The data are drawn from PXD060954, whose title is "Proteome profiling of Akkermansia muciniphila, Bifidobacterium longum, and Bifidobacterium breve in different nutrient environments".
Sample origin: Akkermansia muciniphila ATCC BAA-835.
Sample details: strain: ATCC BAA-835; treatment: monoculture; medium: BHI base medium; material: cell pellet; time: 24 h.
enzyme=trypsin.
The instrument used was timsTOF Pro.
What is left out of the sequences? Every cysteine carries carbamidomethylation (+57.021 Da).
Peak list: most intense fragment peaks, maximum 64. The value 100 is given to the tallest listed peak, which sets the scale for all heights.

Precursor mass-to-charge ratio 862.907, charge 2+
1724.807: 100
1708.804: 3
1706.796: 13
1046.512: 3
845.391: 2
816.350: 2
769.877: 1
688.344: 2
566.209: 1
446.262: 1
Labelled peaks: y4 (446.262), y12++ (688.344), y13++ +Y (769.877), b5 (566.209), b7 +IH (816.350), precursor (1724.807)
Matches: {"EGYTN(+0.98)IHTQAYEVAK": "fairly high"}
Elemental formula: C76H113N19O27; Share of listed intensity explained: 83%; Bond coverage: 5 of 14; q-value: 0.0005; Taxon: Akkermansia muciniphila; Measured neutral mass: 1723.799 Da; Order taken from the database: E1-G2, T4-N5, I6-H7, T8-Y11, E12-K15